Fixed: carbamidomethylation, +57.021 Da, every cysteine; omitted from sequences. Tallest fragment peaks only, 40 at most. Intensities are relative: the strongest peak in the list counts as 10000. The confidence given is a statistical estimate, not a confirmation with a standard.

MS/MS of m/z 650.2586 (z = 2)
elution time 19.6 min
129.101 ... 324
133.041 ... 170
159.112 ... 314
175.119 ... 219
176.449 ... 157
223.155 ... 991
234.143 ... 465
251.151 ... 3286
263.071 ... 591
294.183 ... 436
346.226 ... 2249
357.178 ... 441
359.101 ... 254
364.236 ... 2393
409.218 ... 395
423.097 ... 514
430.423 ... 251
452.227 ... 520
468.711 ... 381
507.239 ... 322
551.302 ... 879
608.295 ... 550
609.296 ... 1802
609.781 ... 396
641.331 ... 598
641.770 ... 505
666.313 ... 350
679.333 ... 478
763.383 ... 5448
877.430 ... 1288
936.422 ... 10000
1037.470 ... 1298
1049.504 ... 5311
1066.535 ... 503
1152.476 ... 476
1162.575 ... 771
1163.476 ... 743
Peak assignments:
m/z 175.119: y1
m/z 452.227: y3
m/z 551.302: y4
m/z 666.313: y5
m/z 763.383: y6
m/z 877.430: y7
m/z 1152.476: y9
m/z 263.071: b2
m/z 423.097: b3
m/z 359.101: b3-CH4SO
Match: M(ox)DCNPDVNYR
Est. probability: 99%
Alternative assignments: nothing close
Formula: C51H78N16O20S2 | Intensity explained: 23% | Cleavages seen: 8 of 9 | From protein: LD23647p (Dmel\CG5787, Q9VK59) | Taxon: Drosophila melanogaster
Probable co-eluting peptide: HLIPCATSGESK (2+), giving b2 251.151, b3 364.236, y6 608.295, y7 679.333, y10 1049.504, y11 1162.575

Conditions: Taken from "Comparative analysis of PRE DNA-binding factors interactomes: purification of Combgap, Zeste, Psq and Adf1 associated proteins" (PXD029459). The sample comes from Drosophila melanogaster. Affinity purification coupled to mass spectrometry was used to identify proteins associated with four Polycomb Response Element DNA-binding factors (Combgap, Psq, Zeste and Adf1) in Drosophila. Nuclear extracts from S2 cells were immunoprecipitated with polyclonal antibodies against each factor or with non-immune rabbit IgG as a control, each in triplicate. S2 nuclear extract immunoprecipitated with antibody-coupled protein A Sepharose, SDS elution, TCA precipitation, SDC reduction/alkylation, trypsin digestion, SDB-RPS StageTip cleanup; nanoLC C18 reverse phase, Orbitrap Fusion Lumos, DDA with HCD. Recorded for this sample: strain: S2 cells; material: nuclear extract; extract: immunoprecipitation eluate. The sample was digested using trypsin. What were the spectra measured on? Orbitrap Fusion Lumos.